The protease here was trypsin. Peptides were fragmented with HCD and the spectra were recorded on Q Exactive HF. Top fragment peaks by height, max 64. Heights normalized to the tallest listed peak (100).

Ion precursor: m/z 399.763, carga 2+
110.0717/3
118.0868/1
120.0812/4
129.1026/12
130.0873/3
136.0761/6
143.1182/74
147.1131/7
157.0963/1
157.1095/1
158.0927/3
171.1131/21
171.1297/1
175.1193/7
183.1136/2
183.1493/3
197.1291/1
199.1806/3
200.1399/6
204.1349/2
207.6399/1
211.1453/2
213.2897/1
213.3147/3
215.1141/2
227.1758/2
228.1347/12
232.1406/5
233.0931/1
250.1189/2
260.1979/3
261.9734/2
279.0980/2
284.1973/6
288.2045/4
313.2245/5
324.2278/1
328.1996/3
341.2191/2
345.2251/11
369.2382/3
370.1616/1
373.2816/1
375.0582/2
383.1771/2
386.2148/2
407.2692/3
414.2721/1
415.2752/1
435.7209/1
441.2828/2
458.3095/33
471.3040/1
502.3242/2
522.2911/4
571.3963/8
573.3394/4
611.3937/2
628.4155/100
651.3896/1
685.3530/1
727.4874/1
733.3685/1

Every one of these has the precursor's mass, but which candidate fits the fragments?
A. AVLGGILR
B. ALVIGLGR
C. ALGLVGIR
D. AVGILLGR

It is D, AVGILLGR. Number of matched b and y ions: 8 for A, 5 for B, 4 for C and 10 for D.

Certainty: 0.99
Peak identities: y1 at 175.1193 | y2 at 232.1406 | y3 at 345.2251 | y4 at 458.3095 | y5 at 571.3963 | y6 at 628.4155 | y7 at 727.4874 | b2 at 171.1131 | b3 at 228.1347 | b4 at 341.2191 | y1-H2O at 157.1095 | y1-NH3 at 158.0927 | y2-NH3 at 215.1141 | y3-NH3 at 328.1996 | y4-NH3 at 441.2828 | y6-NH3 at 611.3937 | a2 at 143.1182 | a3 at 200.1399 | a4 at 313.2245 | int VG-CO at 129.1026 | int VG at 157.0963 | int IL-CO at 199.1806 | int IL at 227.1758 | int GIL at 284.1973